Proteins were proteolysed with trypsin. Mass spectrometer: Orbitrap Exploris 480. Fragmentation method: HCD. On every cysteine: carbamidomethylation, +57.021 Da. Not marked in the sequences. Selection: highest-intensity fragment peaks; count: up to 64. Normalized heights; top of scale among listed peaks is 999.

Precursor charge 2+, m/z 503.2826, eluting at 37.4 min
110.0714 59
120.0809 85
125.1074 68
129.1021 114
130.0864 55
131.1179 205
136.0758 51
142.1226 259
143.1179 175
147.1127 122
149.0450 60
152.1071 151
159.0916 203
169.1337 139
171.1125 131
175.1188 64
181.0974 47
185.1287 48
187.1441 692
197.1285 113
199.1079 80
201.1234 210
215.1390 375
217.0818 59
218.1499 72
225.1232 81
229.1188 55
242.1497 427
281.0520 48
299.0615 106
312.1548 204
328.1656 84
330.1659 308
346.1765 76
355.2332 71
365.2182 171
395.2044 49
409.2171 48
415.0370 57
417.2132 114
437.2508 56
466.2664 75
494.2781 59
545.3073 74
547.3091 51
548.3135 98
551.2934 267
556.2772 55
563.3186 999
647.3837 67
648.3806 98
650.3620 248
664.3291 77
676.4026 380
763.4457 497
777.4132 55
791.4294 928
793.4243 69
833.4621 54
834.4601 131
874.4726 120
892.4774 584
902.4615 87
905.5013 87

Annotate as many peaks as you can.
147.11 → y1 +K
218.15 → y2 +A
365.22 → y3 +F
466.27 → y4 +T
563.32 → y5 +P
676.40 → y6 +L
791.43 → y7 +D
892.48 → y8 +T
215.14 → b2 +LT
330.17 → b3 +D
129.10 → y1-H2O
130.09 → y1-NH3
201.12 → y2-NH3
225.12 → y4-NH3++
545.31 → y5-H2O
874.47 → y8-H2O
197.13 → b2-H2O
312.15 → b3-H2O
187.14 → a2
494.28 → precursor-H2O++
171.11 → internal PT-CO
181.10 → internal PT-H2O
199.11 → internal PT
217.08 → internal TD
229.12 → internal DL
328.17 → internal PTF-H2O
346.18 → internal PTF
417.21 → internal PTFA
120.08 → imm F

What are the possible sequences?
LTDLPTFAK
Confidence: almost certain, 99%

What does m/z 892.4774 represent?
The peak at m/z 892.4774 is the ion y8, which here means the last 8 residues (TDLPTFAK), charge 1+.

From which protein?
Ribonuclease J (rnj, D6BA17, Streptomyces albidoflavus), residues 185 to 193.

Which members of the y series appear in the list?
y1, y2, y3, y4, y5, y6, y7 and y8.

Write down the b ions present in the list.
b2 and b3.